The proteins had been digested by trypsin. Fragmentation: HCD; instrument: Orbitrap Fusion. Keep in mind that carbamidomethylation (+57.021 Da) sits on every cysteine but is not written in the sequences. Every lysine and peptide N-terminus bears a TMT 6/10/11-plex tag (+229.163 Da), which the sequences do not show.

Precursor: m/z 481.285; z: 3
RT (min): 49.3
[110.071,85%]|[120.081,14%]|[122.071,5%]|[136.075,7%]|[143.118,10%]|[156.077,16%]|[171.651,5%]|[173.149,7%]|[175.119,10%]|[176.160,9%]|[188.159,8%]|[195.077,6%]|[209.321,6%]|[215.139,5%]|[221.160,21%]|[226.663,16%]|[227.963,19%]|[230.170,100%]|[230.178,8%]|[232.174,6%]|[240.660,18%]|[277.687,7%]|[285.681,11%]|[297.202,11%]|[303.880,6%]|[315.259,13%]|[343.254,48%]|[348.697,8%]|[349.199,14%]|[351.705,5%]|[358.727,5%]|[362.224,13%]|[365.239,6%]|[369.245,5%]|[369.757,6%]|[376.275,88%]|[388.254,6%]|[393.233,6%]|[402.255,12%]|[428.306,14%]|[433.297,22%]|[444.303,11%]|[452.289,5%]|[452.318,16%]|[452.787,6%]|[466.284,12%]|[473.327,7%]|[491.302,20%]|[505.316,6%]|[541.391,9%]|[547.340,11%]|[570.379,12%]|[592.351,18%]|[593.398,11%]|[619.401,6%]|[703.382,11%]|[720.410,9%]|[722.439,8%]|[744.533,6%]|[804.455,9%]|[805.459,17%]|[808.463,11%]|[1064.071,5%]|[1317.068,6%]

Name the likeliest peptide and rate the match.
{"LHLEQTDK": "almost certain, 99%"}

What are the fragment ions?
230.170 intact tag; 376.275 y1; 110.071 imm H; 343.254 b1; 491.302 y2; 592.351 y3; 240.660 b2(2+); 452.318 a2; 315.259 a1; 297.202 b3(2+); 593.398 b3; 703.382 y4-NH3; 720.410 y4; 722.439 b4; 351.705 y4-H2O(2+)

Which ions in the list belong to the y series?
y1, y2, y3 and y4.

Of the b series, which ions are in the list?
b1, b2, b3 and b4.

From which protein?
ADP-ribosylation factor GTPase activating protein 3, isoform H (ArfGAP3, A8JNX0), residues 136 to 143.